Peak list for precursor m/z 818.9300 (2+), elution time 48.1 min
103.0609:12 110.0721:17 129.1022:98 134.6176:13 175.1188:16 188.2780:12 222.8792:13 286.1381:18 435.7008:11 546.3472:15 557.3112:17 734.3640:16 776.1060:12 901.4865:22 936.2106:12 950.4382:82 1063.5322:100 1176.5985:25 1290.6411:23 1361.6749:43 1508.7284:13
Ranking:
1. KFANILSEAC[Carbamidomethyl]SLQR, probability 99%
Error: +3.2 ppm
Matched intensity: 57%
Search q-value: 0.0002
Protein: Acyl-coenzyme A synthetase ACSM3, mitochondrial (ACSM3, Q53FZ2)
Position in protein: 106-119
Species: Homo sapiens
Order taken from the database: S7-E8, A9-Q13
Explained peaks:
| m/z | ion |
|---|---|
| 175.1188 | y1 |
| 734.3640 | y6 |
| 950.4382 | y8 |
| 1063.5322 | y9 |
| 1176.5985 | y10 |
| 1290.6411 | y11 |
| 1361.6749 | y12 |
| 1508.7284 | y13 |
| 557.3112 | b5-NH3 |

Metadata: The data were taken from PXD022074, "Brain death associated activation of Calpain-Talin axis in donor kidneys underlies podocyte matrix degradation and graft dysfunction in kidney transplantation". Sampled organism(s): Homo sapiens. Digestion: trypsin. Instrument: Q Exactive HF.